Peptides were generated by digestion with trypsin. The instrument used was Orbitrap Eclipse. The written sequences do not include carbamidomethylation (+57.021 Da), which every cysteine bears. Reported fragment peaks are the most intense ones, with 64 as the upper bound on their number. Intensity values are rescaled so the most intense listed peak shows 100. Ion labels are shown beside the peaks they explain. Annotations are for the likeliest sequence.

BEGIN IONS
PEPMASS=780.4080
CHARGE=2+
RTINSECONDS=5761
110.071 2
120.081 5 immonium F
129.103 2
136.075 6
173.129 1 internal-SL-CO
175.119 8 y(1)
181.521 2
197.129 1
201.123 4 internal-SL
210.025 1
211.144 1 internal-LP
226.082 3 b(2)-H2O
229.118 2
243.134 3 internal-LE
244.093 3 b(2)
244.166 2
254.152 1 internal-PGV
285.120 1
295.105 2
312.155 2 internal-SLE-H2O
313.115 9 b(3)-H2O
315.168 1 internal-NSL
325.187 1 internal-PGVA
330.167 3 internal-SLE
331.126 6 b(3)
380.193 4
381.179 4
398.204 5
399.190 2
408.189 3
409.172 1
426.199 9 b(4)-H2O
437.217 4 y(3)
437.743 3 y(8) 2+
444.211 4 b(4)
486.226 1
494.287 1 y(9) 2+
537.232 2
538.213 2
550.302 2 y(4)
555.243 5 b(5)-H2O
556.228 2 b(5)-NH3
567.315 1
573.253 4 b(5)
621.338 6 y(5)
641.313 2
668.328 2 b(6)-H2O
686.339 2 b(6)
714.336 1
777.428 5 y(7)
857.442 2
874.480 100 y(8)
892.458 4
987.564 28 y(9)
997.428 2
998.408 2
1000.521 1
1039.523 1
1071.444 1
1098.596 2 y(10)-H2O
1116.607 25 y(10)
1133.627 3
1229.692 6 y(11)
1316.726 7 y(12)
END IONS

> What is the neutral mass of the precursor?
Using (m/z − 1.00728) × 2, the mass is 1558.801 Da.

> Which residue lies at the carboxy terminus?
Residue: arginine (R).

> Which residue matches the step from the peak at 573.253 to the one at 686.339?
Gap 113.086: leucine or isoleucine (L/I), residue mass 113.084.

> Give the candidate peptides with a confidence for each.
ENSLELPGVAIFDR (confidence 0.99)

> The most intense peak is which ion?
m/z 874.480 represents y(8), namely the last 8 residues (PGVAIFDR), charge 1+.

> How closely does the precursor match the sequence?
Calculation gives m/z 780.4068, hence an error of +1.5 ppm.

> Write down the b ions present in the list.
b2, b3, b4, b5 and b6.

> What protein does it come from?
Transmembrane protein (TGME49_233220, S8F2E2), residues 1089 to 1102.